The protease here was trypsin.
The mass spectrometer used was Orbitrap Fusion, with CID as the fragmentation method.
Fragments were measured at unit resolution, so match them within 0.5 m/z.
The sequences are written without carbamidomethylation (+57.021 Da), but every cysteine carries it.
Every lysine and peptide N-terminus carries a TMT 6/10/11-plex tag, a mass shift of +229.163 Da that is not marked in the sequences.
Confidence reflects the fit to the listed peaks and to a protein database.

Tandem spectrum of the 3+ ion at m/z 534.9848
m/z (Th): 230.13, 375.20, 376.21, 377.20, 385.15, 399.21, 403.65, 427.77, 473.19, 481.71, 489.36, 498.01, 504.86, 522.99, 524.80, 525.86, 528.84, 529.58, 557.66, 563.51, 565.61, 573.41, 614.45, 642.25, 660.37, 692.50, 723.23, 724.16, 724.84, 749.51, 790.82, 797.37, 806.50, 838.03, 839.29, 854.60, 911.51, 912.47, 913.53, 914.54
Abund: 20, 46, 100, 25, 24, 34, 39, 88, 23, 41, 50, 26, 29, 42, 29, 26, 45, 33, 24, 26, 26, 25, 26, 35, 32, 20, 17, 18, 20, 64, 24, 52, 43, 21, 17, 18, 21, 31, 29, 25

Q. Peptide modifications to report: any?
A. Nope.

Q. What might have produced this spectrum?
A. LVMSHGPYIK, near certain, 99%

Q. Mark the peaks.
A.
m/z 376.21: y_1
m/z 489.36: y_2
m/z 749.51: y_4
m/z 375.20: y_4²⁺
m/z 806.50: y_5
m/z 403.65: y_5²⁺
m/z 573.41: b_3
m/z 660.37: b_4
m/z 797.37: b_5
m/z 399.21: b_5²⁺
m/z 854.60: b_6
m/z 427.77: b_6²⁺
m/z 557.66: b_8²⁺
m/z 614.45: b_9²⁺
m/z 377.20: y_1 iso1

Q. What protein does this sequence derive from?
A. Sodium-dependent lysophosphatidylcholine symporter 1 (MFSD2A, Q8NA29), residues 300 to 309.

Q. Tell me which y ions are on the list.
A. y1, y2, y4 and y5.